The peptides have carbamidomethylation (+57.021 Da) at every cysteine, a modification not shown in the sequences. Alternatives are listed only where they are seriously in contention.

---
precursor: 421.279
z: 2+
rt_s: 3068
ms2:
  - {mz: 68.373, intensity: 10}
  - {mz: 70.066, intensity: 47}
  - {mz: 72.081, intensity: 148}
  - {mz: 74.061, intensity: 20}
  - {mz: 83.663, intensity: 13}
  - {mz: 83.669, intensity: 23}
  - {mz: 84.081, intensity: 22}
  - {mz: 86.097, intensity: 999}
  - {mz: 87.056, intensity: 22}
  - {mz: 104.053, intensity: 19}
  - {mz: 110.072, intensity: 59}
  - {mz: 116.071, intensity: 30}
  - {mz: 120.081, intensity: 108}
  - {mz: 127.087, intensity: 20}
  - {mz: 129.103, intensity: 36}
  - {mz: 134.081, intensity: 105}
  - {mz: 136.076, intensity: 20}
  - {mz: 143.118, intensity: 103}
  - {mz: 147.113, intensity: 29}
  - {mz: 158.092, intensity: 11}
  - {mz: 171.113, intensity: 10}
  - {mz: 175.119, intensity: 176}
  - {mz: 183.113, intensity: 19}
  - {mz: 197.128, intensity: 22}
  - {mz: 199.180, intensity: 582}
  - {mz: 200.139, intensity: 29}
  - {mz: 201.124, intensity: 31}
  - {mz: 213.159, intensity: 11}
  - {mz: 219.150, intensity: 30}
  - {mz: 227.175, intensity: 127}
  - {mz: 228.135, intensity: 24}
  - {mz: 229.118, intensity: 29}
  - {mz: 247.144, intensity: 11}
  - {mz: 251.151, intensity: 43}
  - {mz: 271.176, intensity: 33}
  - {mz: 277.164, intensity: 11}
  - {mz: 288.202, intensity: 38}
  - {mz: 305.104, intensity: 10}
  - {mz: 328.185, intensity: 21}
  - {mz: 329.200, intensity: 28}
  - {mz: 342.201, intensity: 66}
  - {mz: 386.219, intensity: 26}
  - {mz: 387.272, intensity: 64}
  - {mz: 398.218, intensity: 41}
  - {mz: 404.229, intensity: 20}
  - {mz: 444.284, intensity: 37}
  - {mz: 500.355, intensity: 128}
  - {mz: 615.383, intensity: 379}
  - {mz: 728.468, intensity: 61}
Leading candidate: ILDIVLR, fair; or LLDLVIR, speculative
Leucine and isoleucine cannot be told apart here.
Measured neutral mass: 840.543 Da
Labelled peaks under the best match: 72.081 = V immonium, 86.097 = L/I immonium, 158.092 = y1-NH3, 175.119 = y1, 199.180 = a2, 201.124 = int. LD-CO, 213.159 = int. IV, 227.175 = b2, 229.118 = int. LD, 271.176 = y2-NH3, 288.202 = y2, 328.185 = int. DIV, 342.201 = b3, 387.272 = y3, 500.355 = y4, 615.383 = y5, 728.468 = y6

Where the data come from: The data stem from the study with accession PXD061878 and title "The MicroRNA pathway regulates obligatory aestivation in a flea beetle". Sample: Psylliodes chrysocephalus. Digestion: trypsin. Recorded with HCD fragmentation (instrument: Q Exactive).